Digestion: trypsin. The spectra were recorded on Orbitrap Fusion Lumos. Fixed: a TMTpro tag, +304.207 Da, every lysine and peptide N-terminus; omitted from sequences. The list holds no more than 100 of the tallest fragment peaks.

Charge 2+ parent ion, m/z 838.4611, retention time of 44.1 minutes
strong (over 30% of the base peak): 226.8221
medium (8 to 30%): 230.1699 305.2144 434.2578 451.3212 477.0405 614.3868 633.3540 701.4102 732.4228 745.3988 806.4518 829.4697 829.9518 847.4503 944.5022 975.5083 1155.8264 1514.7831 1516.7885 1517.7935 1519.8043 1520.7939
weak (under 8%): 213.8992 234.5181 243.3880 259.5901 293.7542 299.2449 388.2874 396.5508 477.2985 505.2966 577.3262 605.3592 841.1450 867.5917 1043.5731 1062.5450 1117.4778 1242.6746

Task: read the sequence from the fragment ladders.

The precursor is at m/z 838.4611, its charge is 2+, and its neutral mass is 1674.908 Da.

Reading from the C-terminal end, the y series starts at water plus a proton (19.018):
y1 451.3212: +432.3034 = K(+304.21)
y2 614.3868: +163.0656 = Y
y3 701.4102: +87.0234 = S
y4 829.4697: +128.0595 = Q
y5 944.5022: +115.0325 = D
y6 1043.5731: +99.0709 = V
y8 1242.6746: +199.1015 = a gap that may be A + Q (this step gives no order)
Delta mass, final y ion to intact peptide (MH+): 433.24 = E with the terminal +304.21

The b ladder begins at 1.007 (a proton) and is read from the N-terminus:
b1 434.2578: +433.2505 = E with the terminal +304.21
b2 505.2966: +71.0388 = A
b3 633.3540: +128.0574 = Q
b4 732.4228: +99.0688 = V
b5 847.4503: +115.0275 = D
b6 975.5083: +128.0580 = Q
b7 1062.5450: +87.0367 = S
The last b ion falls 595.36 short of MH+ minus water, which corresponds to a gap that may be K(+304.21) + Y (this step gives no order)

Match = EAQVDQSYK, mass (calc.) = 1674.907 Da.

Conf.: secure, 99%
Peak identities: 305.2144 is intact tag; 434.2578 is b1; 451.3212 is y1; 477.2985 is a2; 505.2966 is b2; 605.3592 is a3; 614.3868 is y2; 633.3540 is b3; 701.4102 is y3; 732.4228 is b4; 829.4697 is y4; 829.9518 is parent-NH3++; 847.4503 is b5; 944.5022 is y5; 975.5083 is b6; 1043.5731 is y6; 1062.5450 is b7; 1242.6746 is y8